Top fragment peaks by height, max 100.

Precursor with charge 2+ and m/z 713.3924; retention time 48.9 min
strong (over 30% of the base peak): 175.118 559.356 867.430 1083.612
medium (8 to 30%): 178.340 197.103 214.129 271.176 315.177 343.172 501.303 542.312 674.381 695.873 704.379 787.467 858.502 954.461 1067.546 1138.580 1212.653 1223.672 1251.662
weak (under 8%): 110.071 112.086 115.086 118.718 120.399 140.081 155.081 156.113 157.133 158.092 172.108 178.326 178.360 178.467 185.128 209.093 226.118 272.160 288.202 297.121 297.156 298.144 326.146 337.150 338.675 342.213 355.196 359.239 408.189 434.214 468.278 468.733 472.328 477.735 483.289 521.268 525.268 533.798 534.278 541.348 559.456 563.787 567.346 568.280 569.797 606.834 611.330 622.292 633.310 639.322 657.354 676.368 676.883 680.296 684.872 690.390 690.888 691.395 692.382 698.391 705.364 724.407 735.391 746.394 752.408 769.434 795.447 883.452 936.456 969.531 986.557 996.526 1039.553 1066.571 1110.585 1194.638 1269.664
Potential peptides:
- GREPQALDSLAIR: 99%
Share of listed intensity explained: 82%
Residues whose order the peaks leave open: none
Annotation:
* 559.356 = y5
* 867.430 = b8
* 1083.612 = y10
* 175.118 = y1
* 343.172 = b3
* 542.312 = y10++
* 1138.580 = b11
* 1251.662 = b12
* 704.379 = prec-H2O++
* 1212.653 = y11
* 197.103 = b2-NH3
* 858.502 = y8
* 214.129 = b2
* 1223.672 = a12
* 674.381 = y6
* 787.467 = y7
* 315.177 = a3
* 271.176 = y2-NH3
* 954.461 = b9
* 1067.546 = b10
* 226.118 = internal PQ
* 326.146 = b3-NH3
* 569.797 = b11++
* 752.408 = b7
* 477.735 = b9++
* 342.213 = y3-NH3
* 359.239 = y3
* 1110.585 = a11
* 525.268 = b10-H2O++
* 986.557 = y9
* 639.322 = b6
* 534.278 = b10++
* 684.872 = y12++
* 297.156 = internal PQA
* 936.456 = b9-H2O
* 568.280 = b5
* 288.202 = y2
* 158.092 = y1-NH3
* 1039.553 = a10
* 468.733 = b9-H2O++
* 1194.638 = y11-H2O
* 157.133 = internal AL-CO
* 533.798 = y10-NH3++
* 969.531 = y9-NH3
* 541.348 = y5-H2O
* 185.128 = internal AL
* 676.368 = y12-NH3++
* 472.328 = y4
* 657.354 = y6-NH3
* 724.407 = a7
* 622.292 = b6-NH3
* 272.160 = internal SLA
* 434.214 = b8++
* 606.834 = y11++
* 112.086 = R-NH3 immonium

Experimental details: Organisms in this study: Yarrowia lipolytica and Rhodotorula toruloides. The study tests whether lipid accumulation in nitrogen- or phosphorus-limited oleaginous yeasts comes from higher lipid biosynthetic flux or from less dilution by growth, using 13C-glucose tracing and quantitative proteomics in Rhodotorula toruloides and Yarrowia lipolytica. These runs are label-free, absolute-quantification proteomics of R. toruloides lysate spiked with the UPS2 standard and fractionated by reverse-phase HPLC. The sample: strain: IFO0880; material: cells; method: label-free data-dependent acquisition, Orbitrap Fusion Lumos. Proteins were cut into peptides with trypsin. Tandem mass spectra were obtained by HCD.